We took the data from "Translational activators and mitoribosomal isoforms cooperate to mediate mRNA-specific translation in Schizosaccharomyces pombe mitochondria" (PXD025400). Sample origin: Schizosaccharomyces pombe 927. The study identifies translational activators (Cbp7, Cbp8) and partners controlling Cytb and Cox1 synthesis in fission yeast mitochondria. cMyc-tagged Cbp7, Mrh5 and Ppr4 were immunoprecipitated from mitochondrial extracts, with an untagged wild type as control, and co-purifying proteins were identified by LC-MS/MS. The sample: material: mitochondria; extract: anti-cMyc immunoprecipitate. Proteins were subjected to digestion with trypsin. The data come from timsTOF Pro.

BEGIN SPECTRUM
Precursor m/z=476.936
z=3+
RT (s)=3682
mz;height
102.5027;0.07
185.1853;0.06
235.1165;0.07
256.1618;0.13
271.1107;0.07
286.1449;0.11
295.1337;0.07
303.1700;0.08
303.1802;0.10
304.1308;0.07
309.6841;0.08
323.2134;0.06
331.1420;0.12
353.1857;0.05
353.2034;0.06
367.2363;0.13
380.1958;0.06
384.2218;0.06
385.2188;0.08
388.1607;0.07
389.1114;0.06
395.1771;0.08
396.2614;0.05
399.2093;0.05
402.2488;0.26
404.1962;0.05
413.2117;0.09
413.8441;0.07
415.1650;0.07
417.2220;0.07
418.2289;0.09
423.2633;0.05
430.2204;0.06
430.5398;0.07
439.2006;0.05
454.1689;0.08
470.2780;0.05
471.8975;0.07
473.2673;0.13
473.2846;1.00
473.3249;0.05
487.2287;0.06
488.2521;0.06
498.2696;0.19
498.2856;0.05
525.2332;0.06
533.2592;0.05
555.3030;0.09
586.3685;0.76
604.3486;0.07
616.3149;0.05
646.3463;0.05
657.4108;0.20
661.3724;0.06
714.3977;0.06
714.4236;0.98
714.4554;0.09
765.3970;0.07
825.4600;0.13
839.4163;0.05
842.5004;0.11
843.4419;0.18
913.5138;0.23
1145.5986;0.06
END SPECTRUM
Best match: VLATMAQGAIAVQR
Reliability: confident, 99%
Elemental formula: C61H109N19O18S; Calculated monoisotopic mass: 1427.7919 Da; Backbone bonds with an ion: 9 of 13; From protein: Uncharacterized protein C14C4.04 (SPAC14C4.04, O13711); Residues: 170-183; Species: Schizosaccharomyces pombe; Order taken from the database: V1-A3, T4-M5, Q13-R14
Fragment matches: 473.2846 (y4), 714.4236 (y7), 586.3685 (y5), 402.2488 (y3), 913.5138 (y9), 657.4108 (y6), 498.2696 (b5-H2O), 843.4419 (b9), 367.2363 (b4-H2O), 825.4600 (y8-NH3), 331.1420 (int(MAQ)), 842.5004 (y8), 303.1802 (y2), 385.2188 (y3-NH3), 304.1308 (int(ATM)), 1145.5986 (y11)